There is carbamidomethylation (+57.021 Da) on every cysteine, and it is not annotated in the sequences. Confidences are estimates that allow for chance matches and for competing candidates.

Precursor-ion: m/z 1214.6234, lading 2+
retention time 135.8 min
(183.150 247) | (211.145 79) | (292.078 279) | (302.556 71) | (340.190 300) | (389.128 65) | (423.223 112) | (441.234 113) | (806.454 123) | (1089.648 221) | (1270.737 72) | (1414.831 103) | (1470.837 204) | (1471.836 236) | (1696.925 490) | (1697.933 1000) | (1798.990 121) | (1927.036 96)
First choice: MCPIETPEGPNIGLIGALATFAR (highly likely)
Modified residues: only the fixed ones; Precursor mass error: +1.3 ppm; Share of listed intensity explained: 46%; Bond coverage: 7 of 22; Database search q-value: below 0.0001; Residues the ladder does not order: M1-C2, E5-T6, P7-E8, G9-I12, G13-I15, G16-R23
Ion assignments:
* 292.08 = b2
* 389.13 = b3
* 441.23 = int. PIET
* 806.45 = y8
* 1089.65 = y11
* 1470.84 = y15
* 1471.84 = y15 isotope
* 1696.93 = y17
* 1927.04 = y19

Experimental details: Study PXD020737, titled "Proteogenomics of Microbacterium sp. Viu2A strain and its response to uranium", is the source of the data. Species: Microbacterium sp. Sample details: strain: Viu2A. Digestion enzyme: trypsin. The measurements were made on Q Exactive HF.